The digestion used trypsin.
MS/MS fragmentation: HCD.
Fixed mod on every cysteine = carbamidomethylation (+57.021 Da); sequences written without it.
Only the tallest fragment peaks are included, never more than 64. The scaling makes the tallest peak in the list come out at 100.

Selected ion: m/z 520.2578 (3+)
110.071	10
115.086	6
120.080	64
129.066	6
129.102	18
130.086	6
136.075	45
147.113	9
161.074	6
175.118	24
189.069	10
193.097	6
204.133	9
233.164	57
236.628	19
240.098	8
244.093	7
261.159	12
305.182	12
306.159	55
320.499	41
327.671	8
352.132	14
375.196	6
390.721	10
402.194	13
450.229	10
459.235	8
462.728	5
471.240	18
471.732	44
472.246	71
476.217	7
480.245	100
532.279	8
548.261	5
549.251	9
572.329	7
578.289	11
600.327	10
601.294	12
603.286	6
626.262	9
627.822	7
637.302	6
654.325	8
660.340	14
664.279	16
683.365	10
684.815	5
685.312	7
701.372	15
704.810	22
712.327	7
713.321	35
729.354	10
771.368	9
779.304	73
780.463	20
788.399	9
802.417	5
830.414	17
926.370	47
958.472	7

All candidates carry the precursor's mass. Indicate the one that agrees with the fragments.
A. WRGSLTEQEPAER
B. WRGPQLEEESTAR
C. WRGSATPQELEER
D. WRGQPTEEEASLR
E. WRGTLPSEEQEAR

Option A. Looking at matched b and y ions, we get 10 for A, 1 for B, 2 for C, 1 for D and 2 for E.

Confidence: 99%
Fragment assignments:
- y1, 175.118
- y4++, 236.628
- y3, 375.196
- y4, 472.246
- a5, 572.329
- b5, 600.327
- y5, 601.294
- b6-H2O, 683.365
- b6, 701.372
- y6-NH3, 712.327
- y6, 729.354
- a7, 802.417
- b7, 830.414
- b8, 958.472